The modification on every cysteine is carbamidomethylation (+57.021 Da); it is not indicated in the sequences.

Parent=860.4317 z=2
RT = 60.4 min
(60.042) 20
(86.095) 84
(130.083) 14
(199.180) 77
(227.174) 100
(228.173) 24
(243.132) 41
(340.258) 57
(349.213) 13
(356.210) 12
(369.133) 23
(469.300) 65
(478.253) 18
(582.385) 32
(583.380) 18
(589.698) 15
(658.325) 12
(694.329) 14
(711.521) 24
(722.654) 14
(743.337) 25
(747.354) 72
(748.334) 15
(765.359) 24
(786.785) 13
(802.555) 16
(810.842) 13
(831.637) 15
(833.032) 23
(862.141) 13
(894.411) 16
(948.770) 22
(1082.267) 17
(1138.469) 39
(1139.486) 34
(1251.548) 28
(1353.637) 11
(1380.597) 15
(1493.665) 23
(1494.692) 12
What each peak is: y_3+ = 349.213, y_4+ = 478.253, y_6+ = 694.329, y_7+ = 765.359, y_8+ = 894.411, y_10+ = 1138.469, y_11+ = 1251.548, y_12+ = 1380.597, y_13+ = 1493.665, y_13++ = 747.354, b_2+ = 227.174, b_3+ = 340.258, b_4+ = 469.300, b_5+ = 582.385, y_7-NH3+ = 748.334, b_12-H2O+ = 1353.637, a_2+ = 199.180, internal-IE = 243.132, imm L/I = 86.095
Peptide candidates:
#1 IIIEIDEEADTETTK 0.99
PTMs: none
Monoisotopic mass: 1718.8462 Da
Matched intensity: 66%
Cleavages seen: 9 of 14
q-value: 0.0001
Species: Haloferax mediterranei

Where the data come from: Derived from Haloferax mediterranei ATCC 33500. Sample conditions: strain: R-4 (ATCC 33500); material: membrane fraction (detergent micelles); genotype: wild type; treatment: anaerobic with 50 mM nitrate (denitrifying); time: 6 days anaerobic incubation; medium: 20% salt water with 0.5% yeast extract; extract: Triton X-100 solubilised membrane proteins; method: reversed-phase peptide LC, positive ESI QTOF, Auto MS/MS. Digestion protease: trypsin. How were the ions fragmented? By CID.